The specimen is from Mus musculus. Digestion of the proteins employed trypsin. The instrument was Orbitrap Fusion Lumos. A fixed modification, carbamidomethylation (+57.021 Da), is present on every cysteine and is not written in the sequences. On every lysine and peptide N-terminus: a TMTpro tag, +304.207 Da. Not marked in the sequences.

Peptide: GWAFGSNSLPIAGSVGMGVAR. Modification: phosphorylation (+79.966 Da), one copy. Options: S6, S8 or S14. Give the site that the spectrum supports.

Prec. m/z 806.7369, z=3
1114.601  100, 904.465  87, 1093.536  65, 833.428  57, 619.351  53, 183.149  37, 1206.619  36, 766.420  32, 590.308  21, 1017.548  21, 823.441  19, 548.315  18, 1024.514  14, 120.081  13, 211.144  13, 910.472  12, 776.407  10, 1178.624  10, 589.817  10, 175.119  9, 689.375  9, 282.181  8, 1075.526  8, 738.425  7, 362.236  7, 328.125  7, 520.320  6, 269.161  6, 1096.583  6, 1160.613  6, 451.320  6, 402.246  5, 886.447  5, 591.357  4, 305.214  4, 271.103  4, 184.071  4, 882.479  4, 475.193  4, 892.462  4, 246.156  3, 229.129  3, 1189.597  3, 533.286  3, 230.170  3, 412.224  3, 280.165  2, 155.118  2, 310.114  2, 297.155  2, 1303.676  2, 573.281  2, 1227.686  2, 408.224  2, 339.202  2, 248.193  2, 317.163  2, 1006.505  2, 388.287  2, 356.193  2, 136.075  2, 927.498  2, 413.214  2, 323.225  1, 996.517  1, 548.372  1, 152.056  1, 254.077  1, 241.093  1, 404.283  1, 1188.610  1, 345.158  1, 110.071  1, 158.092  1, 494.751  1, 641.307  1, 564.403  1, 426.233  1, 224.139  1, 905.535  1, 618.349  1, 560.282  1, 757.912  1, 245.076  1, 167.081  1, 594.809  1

b6 at 910.472 and b7 at 1024.514 will fit S8 but will not fit S6. The signal assigned to y9 at 833.428, y10 at 904.465 and y12 at 1114.601 is compatible with S8 and not with S14. The location is S8: GWAFGSNS[Phospho]LPIAGSVGMGVAR.

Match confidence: 0.99
Assignments:
120.081 Imm-F
158.092 y1-17
175.119 y1
183.149 internal LP-28
211.144 internal LP
229.129 y2-17
246.156 y2
282.181 internal PIA
305.214 intact tag
339.202 internal PIAG
345.158 internal VGMG
362.236 b1
402.246 y4
426.233 internal PIAGS
520.320 a2
533.286 y5
548.315 b2
573.281 y6-17
590.308 y6
591.357 a3
619.351 b3
689.375 y7
738.425 a4
766.420 b4
776.407 y8
823.441 b5
833.428 y9
882.479 a6
886.447 y10-18
892.462 b6-18
904.465 y10
910.472 b6
996.517 a7
1006.505 b7-18
1017.548 y11
1024.514 b7
1093.536 b8-98
1096.583 y12-18
1114.601 y12
1206.619 b9-98
1227.686 y13
1303.676 b10-98